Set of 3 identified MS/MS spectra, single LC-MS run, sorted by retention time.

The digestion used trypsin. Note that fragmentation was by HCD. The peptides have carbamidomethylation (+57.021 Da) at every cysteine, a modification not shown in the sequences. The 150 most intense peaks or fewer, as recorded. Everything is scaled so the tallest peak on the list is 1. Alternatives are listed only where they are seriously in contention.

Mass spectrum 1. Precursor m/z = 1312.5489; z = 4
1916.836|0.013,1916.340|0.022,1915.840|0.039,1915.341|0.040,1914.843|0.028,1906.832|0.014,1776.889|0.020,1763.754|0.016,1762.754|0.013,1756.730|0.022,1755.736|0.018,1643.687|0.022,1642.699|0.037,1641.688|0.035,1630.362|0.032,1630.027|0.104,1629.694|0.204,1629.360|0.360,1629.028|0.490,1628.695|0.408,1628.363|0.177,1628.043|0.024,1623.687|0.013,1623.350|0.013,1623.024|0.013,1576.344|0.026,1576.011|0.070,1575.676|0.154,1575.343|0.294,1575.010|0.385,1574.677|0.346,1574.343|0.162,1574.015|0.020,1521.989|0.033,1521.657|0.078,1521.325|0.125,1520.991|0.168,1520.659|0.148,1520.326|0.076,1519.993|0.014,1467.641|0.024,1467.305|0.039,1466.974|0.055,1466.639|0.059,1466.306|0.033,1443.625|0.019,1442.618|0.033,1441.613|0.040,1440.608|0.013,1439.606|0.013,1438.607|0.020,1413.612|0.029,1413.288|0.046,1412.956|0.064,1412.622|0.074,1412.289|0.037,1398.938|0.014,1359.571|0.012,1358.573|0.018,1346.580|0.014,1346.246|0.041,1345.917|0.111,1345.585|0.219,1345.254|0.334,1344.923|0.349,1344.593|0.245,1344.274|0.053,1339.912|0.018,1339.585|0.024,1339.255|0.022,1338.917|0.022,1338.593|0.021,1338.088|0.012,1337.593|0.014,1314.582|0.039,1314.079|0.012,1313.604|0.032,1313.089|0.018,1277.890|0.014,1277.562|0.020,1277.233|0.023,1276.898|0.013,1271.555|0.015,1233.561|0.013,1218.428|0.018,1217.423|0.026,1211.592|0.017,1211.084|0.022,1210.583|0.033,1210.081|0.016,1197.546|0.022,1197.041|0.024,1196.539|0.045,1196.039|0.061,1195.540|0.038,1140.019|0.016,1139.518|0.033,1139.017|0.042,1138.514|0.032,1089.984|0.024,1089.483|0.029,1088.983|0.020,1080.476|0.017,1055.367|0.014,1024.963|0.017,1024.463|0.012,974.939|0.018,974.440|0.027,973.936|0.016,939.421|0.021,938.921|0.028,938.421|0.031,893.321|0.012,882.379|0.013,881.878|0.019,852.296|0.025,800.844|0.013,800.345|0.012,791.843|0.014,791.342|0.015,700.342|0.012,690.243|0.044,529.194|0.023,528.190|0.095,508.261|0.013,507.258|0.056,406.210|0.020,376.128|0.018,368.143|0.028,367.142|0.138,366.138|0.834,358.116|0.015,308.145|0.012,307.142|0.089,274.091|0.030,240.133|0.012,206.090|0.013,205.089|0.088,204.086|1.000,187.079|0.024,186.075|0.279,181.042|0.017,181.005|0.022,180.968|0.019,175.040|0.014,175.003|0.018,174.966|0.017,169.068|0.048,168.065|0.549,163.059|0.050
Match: CSQKPVTHCVEDGTYLATEVNPADTCCNITVCK carrying about 1419 Da of N-glycan of unsettled composition
Match confidence: probable
Matched peaks: 307.142 is y2; 406.210 is y3; 507.258 is y4; 1438.607 is y12; 376.128 is b3; 700.342 is b6; 1441.613 is b12; 800.345 is b14²⁺; 1762.754 is b15; 881.878 is b15²⁺; 938.421 is b16²⁺; 973.936 is b17²⁺; 1024.463 is b18²⁺; 1088.983 is b19²⁺; 1138.514 is b20²⁺; 1195.540 is b21²⁺; 1024.963 is y18-NH3²⁺; 358.116 is b3-H2O; 1080.476 is b9-H2O; 791.342 is b14-H2O²⁺; 1413.612 is a12; 168.065 is ox HexNAc-2H2O; 186.075 is ox HexNAc-H2O; 204.086 is ox HexNAc; 366.138 is ox HexHexNAc; 528.190 is ox Hex2HexNAc; 1519.993 is Y4³⁺; 169.068 is ox HexNAc-2H2O iso1; 187.079 is ox HexNAc-H2O iso1; 205.089 is ox HexNAc iso1; 206.090 is ox HexNAc iso2; 308.145 is y2 iso1; 367.142 is ox HexHexNAc iso1; 368.143 is ox HexHexNAc iso2; 508.261 is y4 iso1; 529.194 is ox Hex2HexNAc iso1; 791.843 is b14-H2O²⁺ iso1; 800.844 is b14²⁺ iso1; 882.379 is b15²⁺ iso1; 938.921 is b16²⁺ iso1; 939.421 is b16²⁺ iso2; 974.440 is b17²⁺ iso1; 974.939 is b17²⁺ iso2; 1089.483 is b19²⁺ iso1; 1089.984 is b19²⁺ iso2; 1139.017 is b20²⁺ iso1; 1139.518 is b20²⁺ iso2; 1140.019 is b20²⁺ iso3; 1196.039 is b21²⁺ iso1; 1196.539 is b21²⁺ iso2; 1197.041 is b21²⁺ iso3; 1439.606 is y12 iso1; 1440.608 is y12 iso2; 1442.618 is b12 iso1; 1443.625 is b12 iso2; 1763.754 is b15 iso1

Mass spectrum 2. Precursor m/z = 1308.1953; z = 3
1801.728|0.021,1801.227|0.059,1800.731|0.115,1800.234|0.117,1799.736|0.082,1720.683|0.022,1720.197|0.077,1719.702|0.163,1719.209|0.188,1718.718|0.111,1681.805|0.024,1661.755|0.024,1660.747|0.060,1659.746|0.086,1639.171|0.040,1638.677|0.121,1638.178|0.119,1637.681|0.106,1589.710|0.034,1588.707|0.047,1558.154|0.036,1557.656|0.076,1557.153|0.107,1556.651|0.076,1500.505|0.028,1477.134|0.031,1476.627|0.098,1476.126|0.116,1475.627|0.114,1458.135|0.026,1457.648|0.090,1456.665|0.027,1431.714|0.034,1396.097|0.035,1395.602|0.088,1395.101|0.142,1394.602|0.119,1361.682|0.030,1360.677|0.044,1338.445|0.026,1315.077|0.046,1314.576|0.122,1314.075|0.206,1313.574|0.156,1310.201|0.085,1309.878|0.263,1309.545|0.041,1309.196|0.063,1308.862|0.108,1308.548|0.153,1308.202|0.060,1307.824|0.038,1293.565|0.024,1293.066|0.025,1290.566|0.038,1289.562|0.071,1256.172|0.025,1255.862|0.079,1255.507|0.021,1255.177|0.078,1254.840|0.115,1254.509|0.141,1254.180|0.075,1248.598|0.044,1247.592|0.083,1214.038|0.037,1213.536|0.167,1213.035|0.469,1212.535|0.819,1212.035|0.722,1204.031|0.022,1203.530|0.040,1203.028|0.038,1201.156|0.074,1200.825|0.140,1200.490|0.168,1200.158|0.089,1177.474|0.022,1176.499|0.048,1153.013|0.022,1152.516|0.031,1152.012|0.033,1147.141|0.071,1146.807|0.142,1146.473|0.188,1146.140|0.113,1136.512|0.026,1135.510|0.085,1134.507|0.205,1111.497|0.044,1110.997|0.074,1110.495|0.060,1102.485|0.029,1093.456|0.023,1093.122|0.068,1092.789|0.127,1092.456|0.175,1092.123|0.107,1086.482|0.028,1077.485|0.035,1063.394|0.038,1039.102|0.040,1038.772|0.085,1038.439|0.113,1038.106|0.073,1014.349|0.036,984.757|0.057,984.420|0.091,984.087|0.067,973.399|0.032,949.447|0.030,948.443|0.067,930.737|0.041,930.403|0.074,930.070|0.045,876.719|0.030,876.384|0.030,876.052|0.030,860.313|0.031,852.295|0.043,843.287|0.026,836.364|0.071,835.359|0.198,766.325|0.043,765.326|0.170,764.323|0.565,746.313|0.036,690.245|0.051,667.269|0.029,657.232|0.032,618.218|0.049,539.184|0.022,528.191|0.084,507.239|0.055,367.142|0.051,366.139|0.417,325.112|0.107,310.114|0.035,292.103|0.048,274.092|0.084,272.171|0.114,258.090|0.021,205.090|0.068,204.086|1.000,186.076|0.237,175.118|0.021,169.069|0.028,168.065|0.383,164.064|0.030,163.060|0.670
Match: GDHNDSYALLGELAPCGSTDK plus an N-glycan near 1703 Da; its composition is open
Match confidence: probable
Matched peaks: 507.239 is y5; 667.269 is y6; 764.323 is y7; 835.359 is y8; 948.443 is y9; 1077.485 is y10; 1134.507 is y11; 1247.592 is y12; 1360.677 is y13; 1431.714 is y14; 1681.805 is y16; 310.114 is b3; 539.184 is b5; 860.313 is b8; 973.399 is b9; 1086.482 is b10; 1456.665 is b14; 746.313 is y7-H2O; 292.103 is b3-H2O; 843.287 is b8-NH3; 168.065 is ox HexNAc-2H2O; 186.076 is ox HexNAc-H2O; 204.086 is ox HexNAc; 366.139 is ox HexHexNAc; 528.191 is ox Hex2HexNAc; 876.052 is Y2³⁺; 930.070 is Y3³⁺; 984.087 is Y4³⁺; 1038.106 is Y5³⁺; 1110.495 is Y0²⁺; 1212.035 is Y1²⁺; 1313.574 is Y2²⁺; 1394.602 is Y3²⁺; 1475.627 is Y4²⁺; 1556.651 is Y5²⁺; 258.090 is internal-PC; 618.218 is internal-PCGSTD; 169.069 is ox HexNAc-2H2O iso1; 205.090 is ox HexNAc iso1; 367.142 is ox HexHexNAc iso1; 765.326 is y7 iso1; 766.325 is y7 iso2; 836.364 is y8 iso1; 876.384 is Y2³⁺ iso1; 876.719 is Y2³⁺ iso2; 930.403 is Y3³⁺ iso1; 930.737 is Y3³⁺ iso2; 949.447 is y9 iso1; 984.420 is Y4³⁺ iso1; 984.757 is Y4³⁺ iso2; 1038.439 is Y5³⁺ iso1; 1038.772 is Y5³⁺ iso2; 1039.102 is Y5³⁺ iso3; 1110.997 is Y0²⁺ iso1; 1111.497 is Y0²⁺ iso2; 1135.510 is y11 iso1; 1136.512 is y11 iso2; 1212.535 is Y1²⁺ iso1; 1213.035 is Y1²⁺ iso2; 1213.536 is Y1²⁺ iso3; 1248.598 is y12 iso1; 1314.075 is Y2²⁺ iso1; 1314.576 is Y2²⁺ iso2; 1315.077 is Y2²⁺ iso3; 1361.682 is y13 iso1; 1395.101 is Y3²⁺ iso1; 1395.602 is Y3²⁺ iso2; 1396.097 is Y3²⁺ iso3; 1476.126 is Y4²⁺ iso1; 1476.627 is Y4²⁺ iso2; 1477.134 is Y4²⁺ iso3; 1557.153 is Y5²⁺ iso1; 1557.656 is Y5²⁺ iso2; 1558.154 is Y5²⁺ iso3

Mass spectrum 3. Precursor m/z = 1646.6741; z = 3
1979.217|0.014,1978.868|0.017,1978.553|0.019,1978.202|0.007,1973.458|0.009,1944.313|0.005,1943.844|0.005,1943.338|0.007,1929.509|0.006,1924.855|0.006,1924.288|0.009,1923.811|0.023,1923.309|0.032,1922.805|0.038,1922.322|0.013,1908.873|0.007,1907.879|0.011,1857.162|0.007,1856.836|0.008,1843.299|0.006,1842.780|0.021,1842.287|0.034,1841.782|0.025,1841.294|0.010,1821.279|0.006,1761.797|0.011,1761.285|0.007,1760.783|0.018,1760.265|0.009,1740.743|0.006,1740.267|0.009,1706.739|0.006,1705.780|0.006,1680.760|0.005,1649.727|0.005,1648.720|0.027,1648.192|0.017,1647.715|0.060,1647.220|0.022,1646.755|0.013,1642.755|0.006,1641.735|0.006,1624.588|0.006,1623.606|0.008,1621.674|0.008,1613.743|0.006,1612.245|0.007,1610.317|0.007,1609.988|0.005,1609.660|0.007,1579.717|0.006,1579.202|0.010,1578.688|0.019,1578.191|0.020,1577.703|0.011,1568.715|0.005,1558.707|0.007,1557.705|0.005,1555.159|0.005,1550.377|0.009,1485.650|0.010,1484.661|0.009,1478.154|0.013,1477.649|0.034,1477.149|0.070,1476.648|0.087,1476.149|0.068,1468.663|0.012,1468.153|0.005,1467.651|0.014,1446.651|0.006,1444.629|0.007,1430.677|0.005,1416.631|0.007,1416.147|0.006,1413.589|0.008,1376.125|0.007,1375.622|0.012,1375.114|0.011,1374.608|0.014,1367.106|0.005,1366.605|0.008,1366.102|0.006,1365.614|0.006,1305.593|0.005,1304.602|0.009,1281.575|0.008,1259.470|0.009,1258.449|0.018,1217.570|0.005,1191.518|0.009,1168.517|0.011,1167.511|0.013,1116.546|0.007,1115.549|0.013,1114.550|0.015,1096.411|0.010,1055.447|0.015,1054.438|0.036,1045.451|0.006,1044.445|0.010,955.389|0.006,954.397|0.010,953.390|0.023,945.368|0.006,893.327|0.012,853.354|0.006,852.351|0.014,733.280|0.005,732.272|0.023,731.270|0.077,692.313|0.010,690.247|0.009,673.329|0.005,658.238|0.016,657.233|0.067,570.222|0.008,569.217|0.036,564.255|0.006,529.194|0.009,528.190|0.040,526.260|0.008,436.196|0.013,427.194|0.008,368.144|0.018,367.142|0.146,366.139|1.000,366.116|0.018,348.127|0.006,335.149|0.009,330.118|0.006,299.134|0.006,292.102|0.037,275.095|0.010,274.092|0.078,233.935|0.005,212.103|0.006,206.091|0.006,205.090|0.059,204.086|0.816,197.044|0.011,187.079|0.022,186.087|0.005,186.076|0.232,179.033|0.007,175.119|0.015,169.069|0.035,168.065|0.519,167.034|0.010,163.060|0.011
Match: DVGSCPNSQVFLYNLTTCQQTCR carrying about 2190 Da of N-glycan of unsettled composition
Match confidence: probable
Matched peaks: 175.119 is y1; 436.196 is y3; 692.313 is y5; 852.351 is y6; 953.390 is y7; 1054.438 is y8; 1467.651 is b13; 168.065 is ox HexNAc-2H2O; 186.076 is ox HexNAc-H2O; 204.086 is ox HexNAc; 274.092 is ox NeuAc-H2O; 292.102 is ox NeuAc; 366.139 is ox HexHexNAc; 528.190 is ox Hex2HexNAc; 657.233 is ox HexHexNAcNeuAc; 1374.608 is Y0²⁺; 1476.149 is Y1²⁺; 212.103 is internal-PN; 299.134 is internal-PNS; 427.194 is internal-PNSQ; 526.260 is internal-PNSQV; 673.329 is internal-PNSQVF; 169.069 is ox HexNAc-2H2O iso1; 187.079 is ox HexNAc-H2O iso1; 205.090 is ox HexNAc iso1; 206.091 is ox HexNAc iso2; 275.095 is ox NeuAc-H2O iso1; 367.142 is ox HexHexNAc iso1; 368.144 is ox HexHexNAc iso2; 529.194 is ox Hex2HexNAc iso1; 658.238 is ox HexHexNAcNeuAc iso1; 853.354 is y6 iso1; 954.397 is y7 iso1; 1055.447 is y8 iso1; 1375.114 is Y0²⁺ iso1; 1375.622 is Y0²⁺ iso2; 1376.125 is Y0²⁺ iso3; 1468.663 is b13 iso1; 1476.648 is Y1²⁺ iso1; 1477.149 is Y1²⁺ iso2; 1477.649 is Y1²⁺ iso3